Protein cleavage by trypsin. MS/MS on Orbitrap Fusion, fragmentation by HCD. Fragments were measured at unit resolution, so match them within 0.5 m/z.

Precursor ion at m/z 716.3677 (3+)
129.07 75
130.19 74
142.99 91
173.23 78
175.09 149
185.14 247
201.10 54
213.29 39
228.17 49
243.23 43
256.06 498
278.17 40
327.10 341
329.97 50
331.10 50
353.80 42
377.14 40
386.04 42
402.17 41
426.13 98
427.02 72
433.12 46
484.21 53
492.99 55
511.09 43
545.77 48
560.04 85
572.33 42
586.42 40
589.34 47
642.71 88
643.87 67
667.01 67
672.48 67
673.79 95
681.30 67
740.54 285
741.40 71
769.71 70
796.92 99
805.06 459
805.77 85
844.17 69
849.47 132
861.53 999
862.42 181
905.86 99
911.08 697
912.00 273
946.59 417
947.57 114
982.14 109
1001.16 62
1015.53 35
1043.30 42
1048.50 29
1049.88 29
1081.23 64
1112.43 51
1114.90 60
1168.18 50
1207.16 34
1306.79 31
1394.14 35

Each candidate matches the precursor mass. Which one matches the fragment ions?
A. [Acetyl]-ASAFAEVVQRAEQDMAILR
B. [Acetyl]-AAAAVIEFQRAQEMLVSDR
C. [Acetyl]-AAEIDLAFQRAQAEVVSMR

Choice B, [Acetyl]-AAAAVIEFQRAQEMLVSDR. Matching b and y ions: 3 for A, 16 for B and 5 for C.

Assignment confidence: secure
Matched peaks:
mz,ion
175.09,y1
185.14,b2
228.17,a3
256.06,b3
327.10,b4
377.14,y3
426.13,b5
572.33,y5-NH3
589.34,y5
667.01,y11 2+
740.54,y12 2+
805.06,y13 2+
849.47,y7
861.53,y14 2+
911.08,y15 2+
946.59,y16 2+
982.14,y17 2+
1048.50,y9